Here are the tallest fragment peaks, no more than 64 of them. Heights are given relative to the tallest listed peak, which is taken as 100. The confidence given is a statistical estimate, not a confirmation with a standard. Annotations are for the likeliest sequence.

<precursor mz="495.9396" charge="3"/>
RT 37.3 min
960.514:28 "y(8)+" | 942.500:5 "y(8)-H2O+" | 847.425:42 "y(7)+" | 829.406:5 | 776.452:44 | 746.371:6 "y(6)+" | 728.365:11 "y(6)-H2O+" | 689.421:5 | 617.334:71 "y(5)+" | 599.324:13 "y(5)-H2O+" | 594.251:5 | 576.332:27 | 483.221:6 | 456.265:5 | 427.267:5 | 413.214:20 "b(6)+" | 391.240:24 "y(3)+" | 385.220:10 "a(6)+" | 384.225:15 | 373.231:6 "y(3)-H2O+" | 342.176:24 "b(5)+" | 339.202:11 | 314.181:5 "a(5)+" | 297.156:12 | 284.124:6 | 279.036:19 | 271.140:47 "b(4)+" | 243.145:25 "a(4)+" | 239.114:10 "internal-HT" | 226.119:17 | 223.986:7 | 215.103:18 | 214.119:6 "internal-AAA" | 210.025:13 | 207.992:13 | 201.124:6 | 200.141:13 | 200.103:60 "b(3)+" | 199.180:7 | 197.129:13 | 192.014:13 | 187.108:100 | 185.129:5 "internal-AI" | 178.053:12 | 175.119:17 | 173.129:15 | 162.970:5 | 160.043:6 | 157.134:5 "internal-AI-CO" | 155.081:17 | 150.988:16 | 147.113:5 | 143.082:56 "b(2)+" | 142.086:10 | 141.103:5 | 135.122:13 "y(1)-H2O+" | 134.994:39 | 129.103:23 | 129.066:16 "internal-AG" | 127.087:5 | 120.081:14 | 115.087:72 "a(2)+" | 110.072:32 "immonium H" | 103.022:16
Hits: {"AAGAAAIITEPEHTK[Label:13C(6)]": 0.99}
Chemical formula: C58[13C]6H106N18O22
Theoretical neutral mass: 1484.7930 Da
Error: +2.6 ppm
Cleavages seen: 10 of 14
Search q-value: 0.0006

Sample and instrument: Organism: Mus musculus. Experimental condition: material: embryonic stem cells; silac mix: Tet1 FLAG IP (light) vs empty vector IP (heavy). For digestion, trypsin was used. Setup: LTQ Orbitrap Velos, HCD.